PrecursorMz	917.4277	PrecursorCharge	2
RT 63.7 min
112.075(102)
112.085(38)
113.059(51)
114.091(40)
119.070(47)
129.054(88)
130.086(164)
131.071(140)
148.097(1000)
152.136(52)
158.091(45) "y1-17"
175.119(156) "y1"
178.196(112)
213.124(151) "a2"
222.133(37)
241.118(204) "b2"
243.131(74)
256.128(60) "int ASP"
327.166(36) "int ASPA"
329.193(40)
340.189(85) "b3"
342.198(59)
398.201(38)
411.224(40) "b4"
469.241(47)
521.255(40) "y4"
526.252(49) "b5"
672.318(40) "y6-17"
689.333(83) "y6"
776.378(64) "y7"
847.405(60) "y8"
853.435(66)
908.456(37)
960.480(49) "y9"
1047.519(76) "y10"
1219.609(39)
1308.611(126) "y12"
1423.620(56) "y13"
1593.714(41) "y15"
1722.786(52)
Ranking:
1. PE(+14.02)VADTC(+57.02)SLASPASVC(+57.02)R, probability 85%
Modifications: methylation on E2, carbamidomethylation on C7 and carbamidomethylation on C16 | Chemical formula: C74H124N22O28S2 | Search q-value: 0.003 | Measured neutral mass: 1832.841 Da

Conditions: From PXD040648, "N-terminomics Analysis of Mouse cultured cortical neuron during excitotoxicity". In terms of species, the sample is from Mus musculus. RIPA lysates, acetone precipitation, reduction/alkylation, light/heavy formaldehyde dimethylation, 1:1 mixing, trypsin digestion, polyglycerol-aldehyde negative selection of N-terminal peptides (TAILS), SDB-RPS desalting, fractionation, LC-MS/MS on LTQ-Orbitrap. Conditions of this sample: strain: C57BL/6; material: primary cortical neurons (embryonic, 7 days in vitro); medium: neurobasal medium with B27; extract: N-terminal peptide enrichment (TAILS); fraction: fraction 1. Digestion was done with trypsin. MS/MS on LTQ Orbitrap, fragmentation by HCD.